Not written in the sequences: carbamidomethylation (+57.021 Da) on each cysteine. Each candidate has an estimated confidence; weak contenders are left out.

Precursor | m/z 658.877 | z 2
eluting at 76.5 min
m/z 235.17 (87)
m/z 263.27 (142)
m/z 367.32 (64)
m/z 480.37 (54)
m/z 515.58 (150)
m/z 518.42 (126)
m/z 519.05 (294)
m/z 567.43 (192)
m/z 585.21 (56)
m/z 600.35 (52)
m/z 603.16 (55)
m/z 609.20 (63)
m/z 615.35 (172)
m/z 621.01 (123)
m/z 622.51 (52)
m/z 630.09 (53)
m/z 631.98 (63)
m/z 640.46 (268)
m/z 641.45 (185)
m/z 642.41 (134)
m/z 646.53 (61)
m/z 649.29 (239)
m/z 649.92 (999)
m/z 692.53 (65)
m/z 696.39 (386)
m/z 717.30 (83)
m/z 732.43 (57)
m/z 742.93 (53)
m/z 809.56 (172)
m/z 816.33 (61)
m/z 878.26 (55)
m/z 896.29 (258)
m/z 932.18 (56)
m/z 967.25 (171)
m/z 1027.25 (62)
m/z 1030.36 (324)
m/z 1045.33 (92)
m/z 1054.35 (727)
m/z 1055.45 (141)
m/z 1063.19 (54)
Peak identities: {"649.92": "prec-H2O^2+", "1054.35": "y10", "696.39": "y6", "519.05": "y10-H2O^2+", "896.29": "y8", "567.43": "y5", "809.56": "y7", "263.27": "b2", "1055.45": "y10 isotope", "235.17": "a2", "367.32": "y3", "732.43": "b7-H2O", "603.16": "b6-H2O", "480.37": "y4", "600.35": "y11-H2O^2+"}
Leading candidate: VYSASLESLLTK(+6.02)
Probability correct: 99%
Formula: C53[13C]6H99N13O20; Intensity explained: 57%; Backbone bonds with an ion: 7 of 11; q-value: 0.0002; Protein match: Myb-binding protein 1A (Mybbp1a, Q7TPV4); Position in protein: 972-983; Observed mass: 1315.739 Da

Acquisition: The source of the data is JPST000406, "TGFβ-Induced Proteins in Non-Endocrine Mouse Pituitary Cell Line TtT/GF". The sample is from Mus musculus. The sample: strain: TtT/GF; material: cultured cells; silac mix: vehicle (light) and SB431542 TGFβ receptor I inhibitor (heavy); fraction: fraction 11. Proteolysis: trypsin. Data were collected on LTQ Orbitrap. Fragment m/z values are accurate only to about 0.5.